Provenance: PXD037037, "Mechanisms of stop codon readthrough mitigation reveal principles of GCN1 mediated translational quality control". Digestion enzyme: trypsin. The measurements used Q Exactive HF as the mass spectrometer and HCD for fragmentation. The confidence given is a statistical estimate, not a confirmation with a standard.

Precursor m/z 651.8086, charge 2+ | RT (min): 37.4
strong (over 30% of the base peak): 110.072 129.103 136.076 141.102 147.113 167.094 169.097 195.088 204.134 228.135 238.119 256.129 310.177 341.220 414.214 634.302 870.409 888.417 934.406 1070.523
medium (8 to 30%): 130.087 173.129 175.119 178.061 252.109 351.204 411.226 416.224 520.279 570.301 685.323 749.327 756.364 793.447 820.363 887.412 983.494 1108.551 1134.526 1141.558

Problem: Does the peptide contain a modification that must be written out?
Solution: Yes: oxidation on M9.

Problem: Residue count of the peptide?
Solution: Length: 13 residues.

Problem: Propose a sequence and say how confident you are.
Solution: PASLNADAM[Oxidation]GPSR
Match confidence: 98%

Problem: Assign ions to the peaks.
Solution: a2 (141.10), b2 (169.10), y1 (175.12), a3 (228.14), b3-H2O (238.12), b3 (256.13), b4-H2O (351.20), y4 (416.22), y6-CH4SO (570.30), y6 (634.30), y7-CH4SO (685.32), y7 (749.33), y8-CH4SO (756.36), y8 (820.36), y9-CH4SO (870.41), y9 (934.41), y10-CH4SO (983.49), y11-CH4SO (1070.52), y11 (1134.53), y12-CH4SO (1141.56)

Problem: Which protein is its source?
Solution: Endonuclease G, mitochondrial (cps-6, Q95NM6, Caenorhabditis elegans), residues 53 to 65.

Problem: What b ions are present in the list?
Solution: b2 and b3.